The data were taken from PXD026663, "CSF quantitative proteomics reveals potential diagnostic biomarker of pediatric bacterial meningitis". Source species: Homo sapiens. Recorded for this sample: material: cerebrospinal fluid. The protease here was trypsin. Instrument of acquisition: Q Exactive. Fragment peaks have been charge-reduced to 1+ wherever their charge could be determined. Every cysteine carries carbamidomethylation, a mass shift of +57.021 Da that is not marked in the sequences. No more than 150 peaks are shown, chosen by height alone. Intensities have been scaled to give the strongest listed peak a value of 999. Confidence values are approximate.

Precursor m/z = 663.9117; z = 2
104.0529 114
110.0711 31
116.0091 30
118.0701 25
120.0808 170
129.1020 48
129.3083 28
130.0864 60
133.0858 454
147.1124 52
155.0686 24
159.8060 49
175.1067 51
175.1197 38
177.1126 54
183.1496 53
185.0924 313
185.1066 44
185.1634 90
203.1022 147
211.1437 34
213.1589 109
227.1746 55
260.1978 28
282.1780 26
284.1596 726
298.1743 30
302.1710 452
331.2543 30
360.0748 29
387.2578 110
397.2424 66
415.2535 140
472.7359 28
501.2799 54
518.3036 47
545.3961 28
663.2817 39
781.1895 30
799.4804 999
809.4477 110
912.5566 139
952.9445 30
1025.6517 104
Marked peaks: 120.08 Imm-F | 175.11 a(2) | 175.12 y(1) | 183.15 internal LP-CO | 185.09 b(2)-H2O | 185.16 internal VI-CO | 203.10 b(2) | 211.14 internal LP | 213.16 internal VI | 227.17 internal IL | 282.18 internal PLA | 284.16 b(3)-H2O | 302.17 b(3) | 387.26 a(4) | 397.24 b(4)-H2O | 415.25 b(4) | 501.28 y(4)-NH3 | 518.30 y(4) | 799.48 y(7) | 912.56 y(8) | 1025.65 y(9)
Top hit: TTVILPLAPFVR
Reliability: 0.99
Monoisotopic mass: 1325.8071 Da
Precursor mass error: +1.3 ppm
Explained intensity: 74%
Source protein: Neural cell adhesion molecule L1-like protein (CHL1, O00533)
Position in protein: 670-681
Taxon: Homo sapiens
Order not shown by the fragments: P6-A8, P9-V11